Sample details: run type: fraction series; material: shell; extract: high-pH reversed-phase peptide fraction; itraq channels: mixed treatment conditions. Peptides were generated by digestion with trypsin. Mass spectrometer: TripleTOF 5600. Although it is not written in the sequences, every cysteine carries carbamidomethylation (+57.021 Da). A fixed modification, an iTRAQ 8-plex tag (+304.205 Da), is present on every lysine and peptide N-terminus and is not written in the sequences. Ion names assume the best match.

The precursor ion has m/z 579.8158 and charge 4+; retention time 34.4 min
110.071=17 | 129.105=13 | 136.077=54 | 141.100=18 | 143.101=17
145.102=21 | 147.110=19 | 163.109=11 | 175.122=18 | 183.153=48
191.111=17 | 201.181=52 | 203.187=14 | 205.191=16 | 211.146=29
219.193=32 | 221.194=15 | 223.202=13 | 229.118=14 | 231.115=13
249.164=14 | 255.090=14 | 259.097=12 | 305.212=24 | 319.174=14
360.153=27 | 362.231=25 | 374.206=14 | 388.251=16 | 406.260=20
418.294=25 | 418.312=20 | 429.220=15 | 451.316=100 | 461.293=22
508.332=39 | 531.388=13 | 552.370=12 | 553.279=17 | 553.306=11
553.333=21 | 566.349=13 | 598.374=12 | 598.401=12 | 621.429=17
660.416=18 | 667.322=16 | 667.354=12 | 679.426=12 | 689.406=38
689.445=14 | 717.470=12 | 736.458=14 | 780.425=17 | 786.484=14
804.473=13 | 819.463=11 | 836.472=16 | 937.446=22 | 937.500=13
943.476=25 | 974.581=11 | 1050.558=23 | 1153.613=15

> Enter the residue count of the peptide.
Peptide length = 18 residues.

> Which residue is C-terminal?
Arginine, symbol R.

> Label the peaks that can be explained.
175.122  y1
319.174  y3
553.279  y5
667.322  y6
780.425  y7
943.476  y8
1153.613  y10
406.260  b1
553.333  b2
937.446  b6
1050.558  b7
360.153  internal FPD
374.206  internal PIY
110.071  imm(H)
136.077  imm(Y)
305.212  intact tag

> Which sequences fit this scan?
TFPDDGLLPIYINPHSGR, firm, 99%

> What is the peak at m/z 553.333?
m/z 553.333 is labelled b2, which refers to the first 2 residues (TF), charge 1+.

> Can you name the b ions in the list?
b1, b2, b6 and b7.

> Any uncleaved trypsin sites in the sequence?
None.

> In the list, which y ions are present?
y1, y3, y5, y6, y7, y8 and y10.